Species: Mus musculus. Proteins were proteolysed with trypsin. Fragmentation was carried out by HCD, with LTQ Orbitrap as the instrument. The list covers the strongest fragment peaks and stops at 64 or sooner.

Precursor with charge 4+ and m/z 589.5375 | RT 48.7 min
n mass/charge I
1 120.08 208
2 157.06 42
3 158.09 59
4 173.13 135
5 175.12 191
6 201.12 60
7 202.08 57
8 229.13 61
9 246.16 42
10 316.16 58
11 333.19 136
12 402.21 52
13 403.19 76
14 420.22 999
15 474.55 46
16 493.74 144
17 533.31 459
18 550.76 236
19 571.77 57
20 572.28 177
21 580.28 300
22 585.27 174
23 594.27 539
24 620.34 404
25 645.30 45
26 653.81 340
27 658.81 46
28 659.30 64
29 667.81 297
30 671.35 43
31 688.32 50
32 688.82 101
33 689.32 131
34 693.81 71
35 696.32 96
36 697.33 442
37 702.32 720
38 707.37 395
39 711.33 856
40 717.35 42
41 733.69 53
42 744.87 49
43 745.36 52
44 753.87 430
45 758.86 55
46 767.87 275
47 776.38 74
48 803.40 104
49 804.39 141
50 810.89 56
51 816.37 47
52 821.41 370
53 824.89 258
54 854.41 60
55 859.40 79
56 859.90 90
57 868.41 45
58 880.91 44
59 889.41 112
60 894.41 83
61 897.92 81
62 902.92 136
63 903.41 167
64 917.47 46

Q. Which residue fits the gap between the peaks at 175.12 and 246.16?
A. The spacing comes out at 71.04. That corresponds to alanine (A), residue mass 71.04.

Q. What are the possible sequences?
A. RGVSGDREENSFSLNSSISSAR
Chance of being right: 99%
Other possibilities: none close

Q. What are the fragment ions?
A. y1 at 175.12; y2 at 246.16; y3 at 333.19; y4 at 420.22; y5 at 533.31; y6 at 620.34; y7 at 707.37; y8 at 821.41; b5++ at 229.13; b6 at 572.28; b9++ at 493.74; b10++ at 550.76; b11++ at 594.27; b12++ at 667.81; b13++ at 711.33; b13+++ at 474.55; b14++ at 767.87; b15++ at 824.89; b16++ at 868.41; y1-NH3 at 158.09; y3-NH3 at 316.16; y4-H2O at 402.21; y4-NH3 at 403.19; y8-H2O at 803.40; y8-NH3 at 804.39; y9-NH3 at 917.47; b11-H2O++ at 585.27; b12-H2O++ at 658.81; b12-NH3++ at 659.30; b13-H2O++ at 702.32; b14-H2O++ at 758.86; b15-NH3++ at 816.37; b16-H2O++ at 859.40; b16-NH3++ at 859.90; b17-H2O++ at 902.92; b17-NH3++ at 903.41; int(SL-CO) at 173.13; int(SL) at 201.12; int(NS) at 202.08; imm. F at 120.08